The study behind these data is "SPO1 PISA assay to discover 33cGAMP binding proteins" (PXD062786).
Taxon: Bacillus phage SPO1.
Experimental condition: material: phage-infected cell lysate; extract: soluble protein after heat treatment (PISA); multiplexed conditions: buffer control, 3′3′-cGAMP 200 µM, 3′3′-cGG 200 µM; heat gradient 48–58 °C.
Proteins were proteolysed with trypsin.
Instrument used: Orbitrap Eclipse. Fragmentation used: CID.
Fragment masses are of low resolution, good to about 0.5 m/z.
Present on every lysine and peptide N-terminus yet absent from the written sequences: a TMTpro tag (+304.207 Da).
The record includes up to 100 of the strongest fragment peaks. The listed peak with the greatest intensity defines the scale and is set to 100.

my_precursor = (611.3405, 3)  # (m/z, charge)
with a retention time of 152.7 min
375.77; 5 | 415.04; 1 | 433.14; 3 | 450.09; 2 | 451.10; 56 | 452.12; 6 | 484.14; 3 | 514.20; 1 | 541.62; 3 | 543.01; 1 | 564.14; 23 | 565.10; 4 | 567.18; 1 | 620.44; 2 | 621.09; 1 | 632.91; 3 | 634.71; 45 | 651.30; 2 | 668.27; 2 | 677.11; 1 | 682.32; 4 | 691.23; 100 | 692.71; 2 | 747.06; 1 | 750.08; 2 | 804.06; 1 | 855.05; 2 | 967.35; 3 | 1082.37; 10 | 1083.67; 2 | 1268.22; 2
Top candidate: LEAEGYDWIK (firm, 99%)
Error: -0.9 ppm | Share of listed intensity explained: 90% | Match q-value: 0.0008 | Measured neutral mass: 1831.000 Da | Order not shown by the fragments: L1-Y6
Fragment ions: 375.77 is y3^2 | 451.10 is y1 | 452.12 is y1 M+1 | 484.14 is b6^2 | 541.62 is b7^2 | 564.14 is y2 | 565.10 is y2 M+1 | 634.71 is b8^2 | 682.32 is b9-18^2 | 691.23 is b9^2 | 750.08 is y3 | 967.35 is b6 | 1082.37 is b7